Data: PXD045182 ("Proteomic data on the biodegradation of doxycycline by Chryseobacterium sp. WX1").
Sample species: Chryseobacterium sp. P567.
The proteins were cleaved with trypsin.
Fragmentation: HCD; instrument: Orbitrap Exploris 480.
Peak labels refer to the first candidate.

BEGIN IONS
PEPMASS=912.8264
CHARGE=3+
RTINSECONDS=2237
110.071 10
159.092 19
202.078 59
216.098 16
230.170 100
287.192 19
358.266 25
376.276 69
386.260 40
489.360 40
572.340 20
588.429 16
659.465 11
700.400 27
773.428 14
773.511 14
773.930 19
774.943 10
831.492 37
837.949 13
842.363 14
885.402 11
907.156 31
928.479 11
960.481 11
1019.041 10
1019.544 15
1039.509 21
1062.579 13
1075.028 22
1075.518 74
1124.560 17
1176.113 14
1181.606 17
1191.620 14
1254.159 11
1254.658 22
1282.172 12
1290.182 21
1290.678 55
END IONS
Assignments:
| m/z | ion |
|---|---|
| 230.170 | cleaved tag |
| 1075.518 | b7+ |
| 376.276 | y1+ |
| 386.260 | b2+ |
| 489.360 | y2+ |
| 831.492 | y10++ |
| 907.156 | p-NH3+++ |
| 700.400 | b4+ |
| 358.266 | a2+ |
| 1075.028 | b14++ |
| 1039.509 | b13++ |
| 572.340 | b3+ |
| 159.092 | Imm-W |
| 773.930 | b9++ 13C |
| 287.192 | b1+ |
| 1124.560 | b15++ |
| 588.429 | y3+ |
| 1019.544 | y13++ 13C |
| 1176.113 | y15++ |
| 773.511 | y5+ |
| 773.428 | b9++ |
| 1191.620 | y8+ |
| 837.949 | b10++ |
| 1062.579 | y7+ |
| 659.465 | y4+ |
| 960.481 | b6+ |
| 1019.041 | y13++ |
| 774.943 | y9++ |
Call: [+229.1629]-GVWQMEDLK[+229.1629]EC[+57.0215]ENAVIK[+229.1629]
Reliability: high
Alternative assignments: none close
Molecular formula: C112[13C]12H201N26[15N]3O35S2; Precursor mass error: -0.8 ppm; Cleavages seen: 14 of 16; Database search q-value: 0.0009; Neutral mass: 2735.457 Da; Specificity: one end was not made by the enzyme